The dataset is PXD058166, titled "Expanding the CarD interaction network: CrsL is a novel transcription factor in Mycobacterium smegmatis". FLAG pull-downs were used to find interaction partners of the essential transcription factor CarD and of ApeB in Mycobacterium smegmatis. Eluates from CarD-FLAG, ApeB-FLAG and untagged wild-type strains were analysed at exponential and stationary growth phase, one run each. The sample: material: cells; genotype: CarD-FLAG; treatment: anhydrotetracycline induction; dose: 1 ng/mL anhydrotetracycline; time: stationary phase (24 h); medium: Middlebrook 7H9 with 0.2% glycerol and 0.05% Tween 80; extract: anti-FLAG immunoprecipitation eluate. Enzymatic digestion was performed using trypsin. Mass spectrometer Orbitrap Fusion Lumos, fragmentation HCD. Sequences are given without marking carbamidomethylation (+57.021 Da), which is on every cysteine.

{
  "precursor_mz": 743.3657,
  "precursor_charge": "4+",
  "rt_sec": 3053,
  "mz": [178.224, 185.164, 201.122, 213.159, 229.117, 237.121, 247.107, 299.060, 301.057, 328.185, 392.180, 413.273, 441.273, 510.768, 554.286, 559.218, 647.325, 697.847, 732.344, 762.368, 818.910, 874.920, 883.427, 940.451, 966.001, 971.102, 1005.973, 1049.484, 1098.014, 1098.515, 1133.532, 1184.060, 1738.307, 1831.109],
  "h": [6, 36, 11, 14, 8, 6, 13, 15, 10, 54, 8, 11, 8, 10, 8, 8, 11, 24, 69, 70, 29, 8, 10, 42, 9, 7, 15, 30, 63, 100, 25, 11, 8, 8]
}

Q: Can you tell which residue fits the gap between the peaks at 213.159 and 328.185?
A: That is a gap of 115.026, so it matches aspartate (D) (residue mass 115.027).

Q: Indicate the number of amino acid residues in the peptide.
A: Residue count: 26.

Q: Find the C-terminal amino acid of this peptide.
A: That is arginine (R).

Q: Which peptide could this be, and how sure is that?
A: LVDLYTAPSMNEIETWSPDRVHGSPR
Probability correct: 99%

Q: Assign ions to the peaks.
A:
* 1098.515 = y19++ isotope
* 762.368 = y13++
* 732.344 = y19+++
* 1098.014 = y19++
* 328.185 = b3
* 940.451 = y16++
* 185.164 = a2
* 1049.484 = y18++
* 818.910 = y14++
* 1133.532 = y20++
* 697.847 = y12++
* 1005.973 = y17++
* 213.159 = b2
* 647.325 = y11++
* 201.122 = internal-DL-CO
* 1184.060 = y21++
* 413.273 = a4
* 510.768 = y9++
* 883.427 = y15++
* 441.273 = b4
* 874.920 = y15-NH3++
* 229.117 = internal-DL
* 392.180 = internal-DLY
* 554.286 = y10++
* 559.218 = internal-PSMNE

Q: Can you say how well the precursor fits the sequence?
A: Expected m/z 743.3658; deviation -0.2 ppm.

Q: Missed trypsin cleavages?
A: Missed sites: 1, after R20.

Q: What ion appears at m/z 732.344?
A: At m/z 732.344 the ion is y19+++, which denotes the last 19 residues (PSMNEIETWSPDRVHGSPR), charge 3+.